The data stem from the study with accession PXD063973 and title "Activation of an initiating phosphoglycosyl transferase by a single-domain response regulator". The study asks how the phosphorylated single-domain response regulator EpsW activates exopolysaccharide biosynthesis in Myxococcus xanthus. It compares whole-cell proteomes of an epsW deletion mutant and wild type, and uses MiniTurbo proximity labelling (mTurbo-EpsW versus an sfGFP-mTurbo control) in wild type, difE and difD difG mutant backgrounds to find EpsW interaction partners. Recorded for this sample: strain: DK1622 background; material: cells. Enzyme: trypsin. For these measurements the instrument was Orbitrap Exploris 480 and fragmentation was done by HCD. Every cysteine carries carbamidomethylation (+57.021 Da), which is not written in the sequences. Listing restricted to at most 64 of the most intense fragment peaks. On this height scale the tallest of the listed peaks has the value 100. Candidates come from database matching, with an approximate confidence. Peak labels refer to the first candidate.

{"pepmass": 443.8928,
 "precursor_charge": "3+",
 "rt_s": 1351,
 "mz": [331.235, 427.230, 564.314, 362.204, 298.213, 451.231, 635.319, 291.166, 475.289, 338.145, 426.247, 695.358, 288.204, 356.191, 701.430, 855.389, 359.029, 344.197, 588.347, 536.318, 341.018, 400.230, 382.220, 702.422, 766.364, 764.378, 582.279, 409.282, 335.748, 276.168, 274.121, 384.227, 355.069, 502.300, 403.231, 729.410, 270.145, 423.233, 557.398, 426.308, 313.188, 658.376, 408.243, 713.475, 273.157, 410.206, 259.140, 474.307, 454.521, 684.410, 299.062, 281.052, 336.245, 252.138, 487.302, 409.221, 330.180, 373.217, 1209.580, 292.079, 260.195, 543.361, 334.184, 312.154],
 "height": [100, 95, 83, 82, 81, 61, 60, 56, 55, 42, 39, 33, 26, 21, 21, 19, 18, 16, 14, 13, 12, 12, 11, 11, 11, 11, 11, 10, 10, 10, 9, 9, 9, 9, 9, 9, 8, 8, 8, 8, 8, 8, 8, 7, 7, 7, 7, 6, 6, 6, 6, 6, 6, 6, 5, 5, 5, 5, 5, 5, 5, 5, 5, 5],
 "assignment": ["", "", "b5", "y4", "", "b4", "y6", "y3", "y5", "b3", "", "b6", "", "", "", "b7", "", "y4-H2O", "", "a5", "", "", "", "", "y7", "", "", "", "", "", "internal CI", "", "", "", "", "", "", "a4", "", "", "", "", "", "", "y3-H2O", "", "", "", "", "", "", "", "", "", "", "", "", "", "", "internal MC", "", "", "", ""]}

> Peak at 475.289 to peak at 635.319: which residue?
Here the gap is 160.030, a match for cysteine (C) with carbamidomethylation with its residue mass of 160.031.

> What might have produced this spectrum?
1) AHELLMCIASGK, 99%

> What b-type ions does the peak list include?
b3, b4, b5, b6 and b7.

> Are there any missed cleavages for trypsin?
Zero.